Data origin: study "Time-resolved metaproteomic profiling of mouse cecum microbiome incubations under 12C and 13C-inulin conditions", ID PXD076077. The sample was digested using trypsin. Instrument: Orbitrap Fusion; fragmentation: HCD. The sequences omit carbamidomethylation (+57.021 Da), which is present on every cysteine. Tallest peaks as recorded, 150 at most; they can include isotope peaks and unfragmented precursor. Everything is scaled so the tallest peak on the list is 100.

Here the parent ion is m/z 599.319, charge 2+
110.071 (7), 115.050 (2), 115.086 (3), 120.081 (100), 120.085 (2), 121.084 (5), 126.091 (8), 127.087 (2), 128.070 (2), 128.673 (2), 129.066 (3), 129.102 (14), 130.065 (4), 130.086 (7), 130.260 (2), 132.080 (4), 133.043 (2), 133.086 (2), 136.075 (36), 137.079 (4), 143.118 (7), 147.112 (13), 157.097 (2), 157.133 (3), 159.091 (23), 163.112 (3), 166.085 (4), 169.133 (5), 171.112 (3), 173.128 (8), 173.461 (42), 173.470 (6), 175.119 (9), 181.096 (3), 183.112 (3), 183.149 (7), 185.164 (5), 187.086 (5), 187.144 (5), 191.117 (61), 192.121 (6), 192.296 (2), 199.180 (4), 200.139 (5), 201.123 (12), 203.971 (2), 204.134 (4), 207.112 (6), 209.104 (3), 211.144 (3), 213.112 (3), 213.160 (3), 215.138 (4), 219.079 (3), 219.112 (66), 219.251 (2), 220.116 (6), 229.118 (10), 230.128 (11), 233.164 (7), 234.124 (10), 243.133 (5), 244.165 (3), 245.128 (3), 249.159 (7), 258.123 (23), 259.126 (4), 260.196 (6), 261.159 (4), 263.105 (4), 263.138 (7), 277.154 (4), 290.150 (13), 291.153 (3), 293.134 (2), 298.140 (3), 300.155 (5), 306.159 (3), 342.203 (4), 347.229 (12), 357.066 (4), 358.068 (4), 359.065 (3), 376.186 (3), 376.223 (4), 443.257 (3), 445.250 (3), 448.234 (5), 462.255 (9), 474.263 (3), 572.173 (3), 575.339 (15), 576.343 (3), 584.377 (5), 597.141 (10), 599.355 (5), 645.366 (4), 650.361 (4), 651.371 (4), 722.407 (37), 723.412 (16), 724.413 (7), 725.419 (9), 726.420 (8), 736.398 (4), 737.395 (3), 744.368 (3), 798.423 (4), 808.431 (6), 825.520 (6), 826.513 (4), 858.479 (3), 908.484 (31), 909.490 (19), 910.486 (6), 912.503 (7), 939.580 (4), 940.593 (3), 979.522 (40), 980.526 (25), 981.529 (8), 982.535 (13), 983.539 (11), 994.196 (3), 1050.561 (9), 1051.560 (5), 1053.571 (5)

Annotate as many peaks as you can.
ion	m/z
y1 +K	147.112
y2 +I	260.196
y3 +S	347.229
y4 +D	462.255
y5 +I	575.339
y6 +F	722.407
y7 +W	908.484
y8 +A	979.522
y9 +A	1050.561
b2 +FA	219.112
b3 +A	290.150
y1-H2O	129.102
y1-NH3	130.086
a2	191.117
SI-CO internal	173.128
SI-H2O internal	183.112
SI internal	201.123
ID internal	229.118
AW-CO internal	230.128
FI-CO internal	233.164
AW internal	258.123
FI internal	261.159
FID internal	376.186
Imm-F	120.081
Imm-W	159.091
Imm-F isotope	121.084
a2 isotope	192.121
b2 isotope	220.116
AW internal isotope	259.126
b3 isotope	291.153
y5 isotope	576.343
y6 isotope	723.412
y6 2nd isotope	724.413
y7 isotope	909.490
y7 2nd isotope	910.486
y8 isotope	980.526
y8 2nd isotope	981.529
y9 isotope	1051.560

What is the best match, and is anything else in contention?
#1 FAAWFIDSIK | firm

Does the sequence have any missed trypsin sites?
Missed cleavages: none.